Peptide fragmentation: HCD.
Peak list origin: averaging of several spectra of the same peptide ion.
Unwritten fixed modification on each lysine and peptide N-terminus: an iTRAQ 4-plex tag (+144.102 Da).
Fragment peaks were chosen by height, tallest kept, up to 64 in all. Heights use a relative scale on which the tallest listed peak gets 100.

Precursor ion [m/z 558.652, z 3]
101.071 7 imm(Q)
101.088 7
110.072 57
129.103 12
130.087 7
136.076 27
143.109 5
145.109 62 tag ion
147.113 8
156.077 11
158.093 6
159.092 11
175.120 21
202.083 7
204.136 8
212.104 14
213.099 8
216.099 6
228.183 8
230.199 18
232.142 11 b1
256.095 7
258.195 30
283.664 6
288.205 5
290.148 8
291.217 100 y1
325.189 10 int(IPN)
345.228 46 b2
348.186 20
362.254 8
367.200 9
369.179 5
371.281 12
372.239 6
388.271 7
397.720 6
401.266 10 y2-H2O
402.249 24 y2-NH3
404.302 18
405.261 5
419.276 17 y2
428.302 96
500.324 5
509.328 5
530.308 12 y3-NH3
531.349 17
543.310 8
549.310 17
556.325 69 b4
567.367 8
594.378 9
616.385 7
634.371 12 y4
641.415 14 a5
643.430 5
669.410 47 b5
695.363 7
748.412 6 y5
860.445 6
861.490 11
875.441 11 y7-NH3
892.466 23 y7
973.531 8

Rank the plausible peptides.
SIPNLIGSNSQQK
Assignment confidence: 99%
Other possibilities: none

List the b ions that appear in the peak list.
b1, b2, b4 and b5.

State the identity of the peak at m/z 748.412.
The peak at m/z 748.412 comes from y5, that is, the last 5 residues (NSQQK), charge 1+.